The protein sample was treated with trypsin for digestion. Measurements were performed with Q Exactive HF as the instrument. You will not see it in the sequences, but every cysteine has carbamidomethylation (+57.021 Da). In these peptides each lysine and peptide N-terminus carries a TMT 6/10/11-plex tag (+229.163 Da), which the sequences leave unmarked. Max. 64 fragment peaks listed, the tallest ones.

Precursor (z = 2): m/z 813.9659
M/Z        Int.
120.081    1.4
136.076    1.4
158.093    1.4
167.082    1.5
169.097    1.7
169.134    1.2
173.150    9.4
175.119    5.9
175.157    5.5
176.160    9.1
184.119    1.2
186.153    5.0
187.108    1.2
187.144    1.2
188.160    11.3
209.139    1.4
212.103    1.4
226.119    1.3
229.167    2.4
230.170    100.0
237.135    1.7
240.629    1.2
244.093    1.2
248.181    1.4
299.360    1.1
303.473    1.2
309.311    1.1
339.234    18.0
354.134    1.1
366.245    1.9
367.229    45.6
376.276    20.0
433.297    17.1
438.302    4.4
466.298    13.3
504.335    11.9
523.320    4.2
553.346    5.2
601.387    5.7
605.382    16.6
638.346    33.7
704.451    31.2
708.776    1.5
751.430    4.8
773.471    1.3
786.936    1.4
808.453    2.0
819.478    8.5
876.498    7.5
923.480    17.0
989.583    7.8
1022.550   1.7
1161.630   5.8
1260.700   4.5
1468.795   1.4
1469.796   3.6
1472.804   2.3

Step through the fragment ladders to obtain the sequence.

Precursor m/z 813.9659 at 2+ works out to 1625.917 Da neutral mass.

Reading the y ions from the C-terminus, with water plus a proton (19.018) as the start:
y1 376.276: +357.258 = K(+229.16)
y2 433.297: +57.021 = G
y3 504.335: +71.038 = A
y4 605.382: +101.047 = T
y5 704.451: +99.069 = V
y6 819.478: +115.027 = a mass that would fit D
y7 876.498: +57.020 = G
y8 989.583: +113.085 = L/I
y10 1161.630: +172.047 = a gap, perhaps D + G
y11 1260.700: +99.070 = V
Step from the last y ion to MH+: 366.22 = H with the terminal +229.16

The b series goes from the N-terminus, and its starting value is a proton (1.007):
b1 367.229: +366.222 = H with the terminal +229.16
b2 466.298: +99.069 = V
b3 523.320: +57.022 = G
b4 638.346: +115.026 = D
b5 751.430: +113.084 = L/I
b6 808.453: +57.023 = G
b7 923.480: +115.027 = a mass that would fit D
b8 1022.550: +99.070 = V

Sequence with mass gaps: HVGDLG[115.027]VTAGK. Read L as L or I.

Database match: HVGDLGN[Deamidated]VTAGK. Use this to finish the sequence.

N[Deamidated] accounts for the 115.027 gap (calc. 115.027).
The whole peptide comes to 1625.914 Da, against 1625.917 measured.

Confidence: 0.99
Ion assignments: {"230.17": "cleaved tag", "339.23": "a1", "367.23": "b1", "376.28": "y1", "433.30": "y2", "438.30": "a2", "466.30": "b2", "504.34": "y3", "523.32": "b3", "605.38": "y4", "638.35": "b4", "704.45": "y5", "751.43": "b5", "808.45": "b6", "819.48": "y6", "876.50": "y7", "923.48": "b7", "989.58": "y8", "1022.55": "b8", "1161.63": "y10", "1260.70": "y11"}